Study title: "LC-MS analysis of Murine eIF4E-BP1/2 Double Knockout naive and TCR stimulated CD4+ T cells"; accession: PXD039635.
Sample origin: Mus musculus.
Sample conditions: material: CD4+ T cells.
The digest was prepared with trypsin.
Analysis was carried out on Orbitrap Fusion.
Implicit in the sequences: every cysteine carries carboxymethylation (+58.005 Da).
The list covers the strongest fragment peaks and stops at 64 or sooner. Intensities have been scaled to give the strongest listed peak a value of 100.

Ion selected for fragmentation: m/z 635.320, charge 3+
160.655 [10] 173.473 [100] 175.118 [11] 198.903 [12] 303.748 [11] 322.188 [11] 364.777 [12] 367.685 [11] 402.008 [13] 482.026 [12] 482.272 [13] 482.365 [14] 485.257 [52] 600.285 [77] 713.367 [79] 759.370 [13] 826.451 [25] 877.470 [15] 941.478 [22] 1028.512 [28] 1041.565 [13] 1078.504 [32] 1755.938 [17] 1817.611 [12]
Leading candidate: GKEDFLSVSDIIDYFR
Conf.: near certain
Modifications: none
Calculated monoisotopic mass: 1902.9363 Da
Backbone bonds with an ion: 8 of 15
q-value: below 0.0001
Residues the ladder does not order: G1-V8
Fragment matches: 175.118 is y(1) | 322.188 is y(2) | 485.257 is y(3) | 600.285 is y(4) | 713.367 is y(5) | 826.451 is y(6) | 941.478 is y(7) | 1028.512 is y(8) | 1078.504 is b(10) | 759.370 is b(7)-H2O